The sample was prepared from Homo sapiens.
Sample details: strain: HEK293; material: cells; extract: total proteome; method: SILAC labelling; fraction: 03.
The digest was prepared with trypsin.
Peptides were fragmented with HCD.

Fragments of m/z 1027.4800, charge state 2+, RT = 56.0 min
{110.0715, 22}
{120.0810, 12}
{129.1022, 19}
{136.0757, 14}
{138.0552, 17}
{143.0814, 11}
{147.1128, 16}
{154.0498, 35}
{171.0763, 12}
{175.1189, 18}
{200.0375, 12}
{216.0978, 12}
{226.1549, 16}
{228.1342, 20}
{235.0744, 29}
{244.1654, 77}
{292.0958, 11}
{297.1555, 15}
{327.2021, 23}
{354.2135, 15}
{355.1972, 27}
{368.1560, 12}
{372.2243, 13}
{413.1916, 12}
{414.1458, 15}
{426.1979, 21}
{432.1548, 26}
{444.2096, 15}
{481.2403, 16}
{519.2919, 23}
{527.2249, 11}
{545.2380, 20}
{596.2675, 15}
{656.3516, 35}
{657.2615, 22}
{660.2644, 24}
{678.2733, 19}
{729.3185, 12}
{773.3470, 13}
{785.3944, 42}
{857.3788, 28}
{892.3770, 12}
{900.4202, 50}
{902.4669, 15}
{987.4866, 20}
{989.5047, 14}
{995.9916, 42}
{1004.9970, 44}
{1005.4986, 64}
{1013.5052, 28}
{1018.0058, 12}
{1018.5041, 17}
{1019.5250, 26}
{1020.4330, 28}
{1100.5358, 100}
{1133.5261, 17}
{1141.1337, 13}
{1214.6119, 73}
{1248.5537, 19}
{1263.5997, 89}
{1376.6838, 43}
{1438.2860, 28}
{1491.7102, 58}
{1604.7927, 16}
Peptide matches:
1. SM(ox)GGTLDLYSIDEHFQPK - 0.99
Modifications: oxidation on M2
Error: -0.4 ppm
Organism: Homo sapiens
Order taken from the database: S1-M2, G4-T5
What each peak is:
y(1): 147.11
y(2): 244.17
y(3): 372.22
y(4): 519.29
y(5): 656.35
y(6): 785.39
y(7): 900.42
y(8): 1013.51
y(9): 1100.54
y(10): 1263.60
y(11): 1376.68
y(12): 1491.71
y(13): 1604.79
b(2): 235.07
b(3): 292.10
b(7): 678.27
y(1)-H2O: 129.10
y(2)-H2O: 226.15
y(3)-H2O: 354.21
y(3)-NH3: 355.20
b(2)-CH4SO: 171.08
b(5)-H2O: 432.15
b(6)-H2O: 545.24
b(7)-H2O: 660.26
b(8)-H2O: 773.35
GGT internal: 216.10
HFQ internal: 413.19
imm. H: 110.07
imm. F: 120.08
imm. Y: 136.08